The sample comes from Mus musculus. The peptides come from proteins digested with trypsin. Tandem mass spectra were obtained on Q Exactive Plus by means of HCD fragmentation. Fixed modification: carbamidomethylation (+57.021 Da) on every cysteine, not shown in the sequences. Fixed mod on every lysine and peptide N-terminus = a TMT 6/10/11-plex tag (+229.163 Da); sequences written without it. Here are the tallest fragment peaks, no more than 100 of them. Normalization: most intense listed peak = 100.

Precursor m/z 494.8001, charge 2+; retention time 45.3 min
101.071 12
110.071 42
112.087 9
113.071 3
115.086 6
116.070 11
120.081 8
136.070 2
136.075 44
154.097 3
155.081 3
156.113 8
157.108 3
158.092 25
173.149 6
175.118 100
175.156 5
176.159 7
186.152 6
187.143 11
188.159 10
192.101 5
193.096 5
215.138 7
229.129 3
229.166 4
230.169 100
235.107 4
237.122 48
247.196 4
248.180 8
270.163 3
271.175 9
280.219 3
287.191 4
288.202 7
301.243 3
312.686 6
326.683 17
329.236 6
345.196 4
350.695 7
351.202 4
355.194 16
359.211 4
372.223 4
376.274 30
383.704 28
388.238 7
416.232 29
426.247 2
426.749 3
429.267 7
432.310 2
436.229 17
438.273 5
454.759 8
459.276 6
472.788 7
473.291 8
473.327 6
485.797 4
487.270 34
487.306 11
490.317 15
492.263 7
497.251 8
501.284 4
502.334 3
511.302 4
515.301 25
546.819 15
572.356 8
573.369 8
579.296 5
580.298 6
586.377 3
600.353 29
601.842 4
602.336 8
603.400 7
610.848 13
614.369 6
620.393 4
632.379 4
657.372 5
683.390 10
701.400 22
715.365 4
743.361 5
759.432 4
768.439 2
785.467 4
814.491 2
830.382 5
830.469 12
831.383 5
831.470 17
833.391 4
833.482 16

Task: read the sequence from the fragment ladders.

Neutral mass 987.586 Da (precursor m/z 494.8001, 2+).

y series from the C-terminal end, starting value H2O + H+ (19.018):
y1 175.118: +156.100 = R
y2 288.202: +113.084 = L/I
y4 502.334: +214.132 = a gap (could be L/I + T, in either order)
y5 573.369: +71.035 = A
Delta (MH+ - last y): 415.22 = a gap (could be W, or A + D, or E + G, after taking off the terminal +229.16, in either order)

b ladder, read from the N-terminal end, beginning with a proton (1.007):
b1 287.191: +286.184 = G with the terminal +229.16
b2 416.232: +129.041 = E
b3 487.270: +71.038 = A
b4 600.353: +113.083 = L/I
b5 701.400: +101.047 = T
b6 814.491: +113.091 = L/I
What remains between the final b ion and the whole peptide (MH+, less water)? 156.09 = R

Match: GEAITLR, calculated mass 987.592 Da. Caveat: nothing in these steps tells L from I.

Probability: 99%
Fragment annotation: 112.087: imm R-NH3; 157.108: y1-H2O; 158.092: y1-NH3; 175.118: y1; 230.169: cleaved tag; 271.175: y2-NH3; 287.191: b1; 288.202: y2; 372.223: y3-NH3; 388.238: a2; 416.232: b2; 459.276: a3; 485.797: parent-H2O^2; 487.270: b3; 502.334: y4; 572.356: a4; 573.369: y5; 600.353: b4; 683.390: b5-H2O; 701.400: b5; 814.491: b6